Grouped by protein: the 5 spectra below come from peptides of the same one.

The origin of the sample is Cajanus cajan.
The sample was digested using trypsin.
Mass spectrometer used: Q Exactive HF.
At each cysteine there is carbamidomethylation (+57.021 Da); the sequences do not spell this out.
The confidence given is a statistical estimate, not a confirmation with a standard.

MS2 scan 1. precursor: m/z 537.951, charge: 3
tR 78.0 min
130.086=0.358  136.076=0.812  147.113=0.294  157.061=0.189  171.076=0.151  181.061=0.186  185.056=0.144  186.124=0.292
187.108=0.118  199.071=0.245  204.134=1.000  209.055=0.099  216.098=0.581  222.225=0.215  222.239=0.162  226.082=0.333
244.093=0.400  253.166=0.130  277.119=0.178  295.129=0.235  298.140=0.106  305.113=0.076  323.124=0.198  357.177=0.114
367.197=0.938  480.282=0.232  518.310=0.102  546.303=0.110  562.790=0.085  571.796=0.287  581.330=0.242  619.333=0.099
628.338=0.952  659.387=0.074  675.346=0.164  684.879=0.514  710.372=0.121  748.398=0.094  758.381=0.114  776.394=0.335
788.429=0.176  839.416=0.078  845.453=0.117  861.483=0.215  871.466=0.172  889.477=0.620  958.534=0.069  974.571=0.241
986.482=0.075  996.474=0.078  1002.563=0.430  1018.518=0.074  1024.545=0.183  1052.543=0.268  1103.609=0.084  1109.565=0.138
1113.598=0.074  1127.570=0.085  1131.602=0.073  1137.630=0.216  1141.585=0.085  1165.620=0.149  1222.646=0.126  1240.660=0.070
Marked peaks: {"y1+": 147.113, "y2+": 204.134, "y3+": 367.197, "y4+": 480.282, "y5+": 581.330, "y6+": 710.372, "y7+": 839.416, "y8+": 986.482, "y9++": 571.796, "y10++": 628.338, "y11++": 684.879, "b2+": 244.093, "b3+": 357.177, "y1-NH3+": 130.086, "y2-H2O+": 186.124, "y2-NH3+": 187.108, "y9-H2O++": 562.790, "y10-H2O++": 619.333, "b2-H2O+": 226.082, "a2+": 216.098, "int FE": 277.119, "int IRFE": 546.303, "Imm-Y": 136.076}
Best candidate: NEIIRFEETLYGK
ID confidence: confident, 99%

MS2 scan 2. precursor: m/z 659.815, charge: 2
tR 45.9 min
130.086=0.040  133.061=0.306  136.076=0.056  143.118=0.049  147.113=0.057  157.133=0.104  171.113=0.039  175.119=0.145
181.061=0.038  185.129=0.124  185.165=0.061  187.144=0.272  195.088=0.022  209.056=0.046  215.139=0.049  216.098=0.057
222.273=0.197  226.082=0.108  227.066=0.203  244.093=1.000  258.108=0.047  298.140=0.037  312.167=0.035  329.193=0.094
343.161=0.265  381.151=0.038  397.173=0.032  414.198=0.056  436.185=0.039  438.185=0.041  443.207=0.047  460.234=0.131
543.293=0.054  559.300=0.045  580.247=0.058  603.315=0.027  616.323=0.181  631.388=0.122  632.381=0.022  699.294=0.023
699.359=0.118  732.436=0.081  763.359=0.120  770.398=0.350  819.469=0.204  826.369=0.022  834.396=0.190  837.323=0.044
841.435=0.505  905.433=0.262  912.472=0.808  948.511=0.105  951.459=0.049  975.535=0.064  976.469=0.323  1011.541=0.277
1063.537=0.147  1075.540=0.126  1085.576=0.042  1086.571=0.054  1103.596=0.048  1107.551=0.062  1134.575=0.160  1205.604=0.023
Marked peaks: {"y1+": 175.119, "y3+": 329.193, "y4+": 460.234, "y5+": 559.300, "y6+": 616.323, "y7+": 763.359, "y8+": 834.396, "y9+": 905.433, "y10+": 976.469, "y11+": 1075.540, "b2+": 244.093, "b3+": 343.161, "b4+": 414.198, "y3-NH3+": 312.167, "y4-NH3+": 443.207, "y7-CH4SO+": 699.359, "y8-CH4SO+": 770.398, "y9-CH4SO+": 841.435, "y10-CH4SO+": 912.472, "y11-CH4SO+": 1011.541, "b2-H2O+": 226.082, "b2-NH3+": 227.066, "b4-NH3+": 397.173, "a2+": 216.098, "int VA-CO": 143.118, "int VA": 171.113}
Best candidate: DQVAAAM(+15.99)GVMGPR
ID confidence: confident, 99%

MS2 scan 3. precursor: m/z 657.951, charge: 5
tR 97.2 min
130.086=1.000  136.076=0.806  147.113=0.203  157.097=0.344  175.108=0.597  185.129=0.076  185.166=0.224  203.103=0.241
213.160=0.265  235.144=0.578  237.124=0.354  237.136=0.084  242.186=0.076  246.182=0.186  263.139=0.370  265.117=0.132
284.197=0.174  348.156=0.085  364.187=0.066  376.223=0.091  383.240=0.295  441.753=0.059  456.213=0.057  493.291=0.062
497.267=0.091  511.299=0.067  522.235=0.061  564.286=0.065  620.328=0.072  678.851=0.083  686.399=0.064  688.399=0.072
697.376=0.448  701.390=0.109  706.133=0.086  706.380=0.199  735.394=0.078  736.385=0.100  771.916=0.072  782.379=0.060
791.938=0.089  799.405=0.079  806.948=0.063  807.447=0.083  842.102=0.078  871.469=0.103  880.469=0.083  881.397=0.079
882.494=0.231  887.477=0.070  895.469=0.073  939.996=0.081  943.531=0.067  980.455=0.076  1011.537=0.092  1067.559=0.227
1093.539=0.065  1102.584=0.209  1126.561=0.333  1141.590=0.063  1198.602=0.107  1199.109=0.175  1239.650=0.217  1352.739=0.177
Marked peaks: {"y1+": 147.113, "y2+": 246.182, "y3+": 383.240, "y4+": 511.299, "y5+": 697.376, "y7+": 882.494, "y7++": 441.753, "y8+": 1011.537, "y9+": 1126.561, "y10+": 1239.650, "y10++": 620.328, "y11+": 1352.739, "y13++": 806.948, "y14++": 871.469, "y15++": 939.996, "y18++": 1067.559, "y20++": 1198.602, "y20+++": 799.405, "y21+++": 842.102, "b2+": 203.103, "y1-NH3+": 130.086, "y4-H2O+": 493.291, "y8-H2O++": 497.267, "b3-H2O+": 348.156, "a2+": 175.108, "int LA": 185.129, "int VL-CO": 185.166, "int VL": 213.160, "int YV-CO": 235.144, "int TY-CO": 237.124, "int HV": 237.136, "int LK": 242.186, "int YV": 263.139, "int TY": 265.117, "int VLA": 284.197, "int TYV": 364.187, "int YVL": 376.223, "int PGTHE": 522.235, "Imm-Y": 136.076, "y13++ M+1": 807.447, "y20++ M+1": 1199.109}
Best candidate: TTYVLALKDFPGTHEFLLLDEGKWQHVK
ID confidence: confident, 99%

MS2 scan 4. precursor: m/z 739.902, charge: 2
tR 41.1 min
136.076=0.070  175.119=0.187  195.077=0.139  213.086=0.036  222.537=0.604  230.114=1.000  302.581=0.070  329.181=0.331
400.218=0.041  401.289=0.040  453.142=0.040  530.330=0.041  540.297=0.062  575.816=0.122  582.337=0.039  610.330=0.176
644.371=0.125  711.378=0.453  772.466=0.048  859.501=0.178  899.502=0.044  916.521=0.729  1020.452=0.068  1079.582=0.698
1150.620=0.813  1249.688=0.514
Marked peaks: {"y1+": 175.119, "y3+": 401.289, "y4+": 530.330, "y5+": 644.371, "y6+": 772.466, "y7+": 859.501, "y8+": 916.521, "y9+": 1079.582, "y9++": 540.297, "y10+": 1150.620, "y10++": 575.816, "y11+": 1249.688, "b2+": 230.114, "b3+": 329.181, "b4+": 400.218, "y8-NH3+": 899.502, "b2-NH3+": 213.086, "Imm-Y": 136.076}
Best candidate: TQVAYGSKNEIIR
ID confidence: confident, 99%

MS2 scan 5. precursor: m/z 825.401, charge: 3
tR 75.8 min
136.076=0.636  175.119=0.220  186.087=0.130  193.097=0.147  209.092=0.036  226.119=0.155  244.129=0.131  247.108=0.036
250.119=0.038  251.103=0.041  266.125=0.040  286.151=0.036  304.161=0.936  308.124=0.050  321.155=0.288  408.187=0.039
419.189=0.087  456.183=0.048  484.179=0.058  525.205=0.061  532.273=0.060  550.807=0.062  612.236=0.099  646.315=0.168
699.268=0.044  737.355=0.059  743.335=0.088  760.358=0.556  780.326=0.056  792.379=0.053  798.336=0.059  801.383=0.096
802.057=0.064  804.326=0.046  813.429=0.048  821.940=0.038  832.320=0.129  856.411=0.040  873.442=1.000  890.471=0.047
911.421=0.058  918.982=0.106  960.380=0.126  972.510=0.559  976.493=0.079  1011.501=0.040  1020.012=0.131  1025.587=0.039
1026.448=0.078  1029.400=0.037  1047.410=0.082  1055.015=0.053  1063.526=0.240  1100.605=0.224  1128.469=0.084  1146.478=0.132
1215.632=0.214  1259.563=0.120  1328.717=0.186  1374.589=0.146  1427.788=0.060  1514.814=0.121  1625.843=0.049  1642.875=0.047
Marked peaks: {"y1+": 175.119, "y2+": 304.161, "y3+": 419.189, "y4+": 532.273, "y5+": 646.315, "y6+": 760.358, "y7+": 873.442, "y8+": 972.510, "y9+": 1100.605, "y9++": 550.807, "y10+": 1215.632, "y11+": 1328.717, "y12+": 1427.788, "y13+": 1514.814, "y14+": 1642.875, "y14++": 821.940, "y15++": 890.471, "y16++": 918.982, "y17++": 976.493, "y18++": 1020.012, "y19++": 1063.526, "b3+": 186.087, "b9+": 832.320, "b10+": 960.380, "b11+": 1047.410, "b12+": 1146.478, "b13+": 1259.563, "b14+": 1374.589, "b16++": 801.383, "y2-H2O+": 286.151, "y6-NH3+": 743.335, "y7-NH3+": 856.411, "y14-NH3+": 1625.843, "y14-NH3++": 813.429, "y18-NH3++": 1011.501, "y19-NH3++": 1055.015, "b11-H2O+": 1029.400, "b12-H2O+": 1128.469, "b16-H2O++": 792.379, "a9+": 804.326, "int DK": 244.129, "int YS": 251.103, "int HQ": 266.125, "int GYS": 308.124, "Imm-Y": 136.076}
Best candidate: AGGYSSDGHQSVLDKVINNIDER
ID confidence: confident, 99%

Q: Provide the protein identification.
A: Sedoheptulose-1,7-bisphosphatase, chloroplastic (KK1_020103, A0A151U993).

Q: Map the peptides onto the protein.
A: DQVAAAMGVMGPR (203-215), TTYVLALKDFPGTHEFLLLDEGKWQHVK (216-243), AGGYSSDGHQSVLDKVINNIDER (331-353), TQVAYGSKNEIIR (354-366), NEIIRFEETLYGK (362-374).

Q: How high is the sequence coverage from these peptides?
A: 85 of 387 residues, which is 22%.